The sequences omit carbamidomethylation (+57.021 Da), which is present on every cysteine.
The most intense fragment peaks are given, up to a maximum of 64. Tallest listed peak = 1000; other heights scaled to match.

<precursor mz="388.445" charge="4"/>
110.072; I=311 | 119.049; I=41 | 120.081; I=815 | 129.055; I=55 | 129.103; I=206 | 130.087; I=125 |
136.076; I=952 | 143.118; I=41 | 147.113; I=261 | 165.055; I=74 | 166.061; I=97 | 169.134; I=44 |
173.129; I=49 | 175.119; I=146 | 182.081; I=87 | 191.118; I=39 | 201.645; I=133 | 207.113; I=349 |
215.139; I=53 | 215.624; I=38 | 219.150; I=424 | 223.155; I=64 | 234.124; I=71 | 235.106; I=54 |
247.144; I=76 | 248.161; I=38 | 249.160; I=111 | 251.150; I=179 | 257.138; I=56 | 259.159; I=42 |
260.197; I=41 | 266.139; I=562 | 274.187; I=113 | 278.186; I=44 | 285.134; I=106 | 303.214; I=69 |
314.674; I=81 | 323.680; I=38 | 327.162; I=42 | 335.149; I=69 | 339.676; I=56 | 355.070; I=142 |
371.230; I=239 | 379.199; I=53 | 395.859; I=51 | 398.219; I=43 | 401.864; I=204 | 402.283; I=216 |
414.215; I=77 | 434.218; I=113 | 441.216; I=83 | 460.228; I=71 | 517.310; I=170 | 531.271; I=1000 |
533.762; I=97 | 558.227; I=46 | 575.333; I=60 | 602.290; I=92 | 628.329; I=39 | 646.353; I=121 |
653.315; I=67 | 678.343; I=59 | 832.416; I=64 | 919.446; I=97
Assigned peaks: 147.113 y1, 303.214 y2, 402.283 y3, 201.645 y3^2+, 517.310 y4, 259.159 y4^2+, 646.353 y5, 323.680 y5^2+, 832.416 y7, 919.446 y8, 460.228 y8^2+, 533.762 y9^2+, 602.290 y10^2+, 401.864 y10^3+, 235.106 b2, 129.103 y1-18, 130.087 y1-17, 314.674 y5-18^2+, 379.199 y6-18^2+, 234.124 b4-18^2+, 207.113 a2, 223.155 LH-28 internal, 251.150 LH internal, 257.138 HF-28 internal, 285.134 HF internal, 398.219 LHF internal, 414.215 YLH internal, 110.072 imm. H, 120.081 imm. F, 136.076 imm. Y
Best candidate: AYLHFSGEEDVRK (confidence 0.99)
Modifications: none | Chemical formula: C69H103N19O22 | Theoretical neutral mass: 1549.7525 Da | Matched intensity: 55% | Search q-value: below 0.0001 | Species: Ectocarpus siliculosus | Observed mass: 1549.751 Da | Residues whose order the peaks leave open: A1-Y2, G7-E8

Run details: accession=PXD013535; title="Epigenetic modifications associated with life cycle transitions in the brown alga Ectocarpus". The material is from Ectocarpus siliculosus. The digest was prepared with trypsin. Mass spectrometer Q Exactive HF-X, fragmentation HCD.